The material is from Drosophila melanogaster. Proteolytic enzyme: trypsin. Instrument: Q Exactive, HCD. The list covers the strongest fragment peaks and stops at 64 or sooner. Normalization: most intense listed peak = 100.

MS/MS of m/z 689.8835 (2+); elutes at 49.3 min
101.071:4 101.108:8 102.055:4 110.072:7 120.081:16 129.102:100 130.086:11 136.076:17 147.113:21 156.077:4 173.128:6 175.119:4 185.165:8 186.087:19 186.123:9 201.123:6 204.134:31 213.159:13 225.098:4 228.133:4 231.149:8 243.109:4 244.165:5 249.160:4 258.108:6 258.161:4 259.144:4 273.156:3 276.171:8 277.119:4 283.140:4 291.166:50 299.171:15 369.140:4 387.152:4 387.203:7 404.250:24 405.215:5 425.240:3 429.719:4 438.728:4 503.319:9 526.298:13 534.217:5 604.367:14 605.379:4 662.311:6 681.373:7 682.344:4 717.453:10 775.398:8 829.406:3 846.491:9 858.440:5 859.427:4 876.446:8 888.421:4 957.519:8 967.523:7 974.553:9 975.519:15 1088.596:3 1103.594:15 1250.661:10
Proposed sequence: KFEQEITVLSGK
Match probability: 0.99
Modifications: none
Chemical formula: C62H103N15O20
Error: +1.5 ppm
Bond coverage: 11 of 11
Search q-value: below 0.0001
Protein match: Protein piwi (piwi, Q9VKM1)
Location: 158-169
Protein's organism: Drosophila melanogaster
Precursor neutral mass: 1377.752 Da
Order not shown by the fragments: none
Assigned peaks:
* 101.07 = imm(Q)
* 101.11 = a1
* 102.06 = imm(E)
* 120.08 = imm(F)
* 129.10 = y1-H2O
* 130.09 = y1-NH3
* 147.11 = y1
* 173.13 = TV-CO internal
* 185.17 = VL-CO internal
* 186.12 = y2-H2O
* 201.12 = TV internal
* 204.13 = y2
* 213.16 = VL internal
* 258.11 = EQ internal
* 258.16 = b2-H2O
* 259.14 = b2-NH3
* 273.16 = y3-H2O
* 276.17 = b2
* 277.12 = FE internal
* 291.17 = y3
* 369.14 = EQE-H2O internal
* 387.15 = EQE internal
* 387.20 = b3-H2O
* 404.25 = y4
* 405.22 = b3
* 429.72 = b7-H2O++
* 438.73 = b7++
* 503.32 = y5
* 534.22 = FEQE internal
* 604.37 = y6
* 662.31 = b5
* 681.37 = p-NH3++
* 717.45 = y7
* 775.40 = b6
* 846.49 = y8
* 858.44 = b7-H2O
* 859.43 = b7-NH3
* 876.45 = b7
* 974.55 = y9
* 975.52 = b8
* 1088.60 = b9
* 1103.59 = y10
* 1250.66 = y11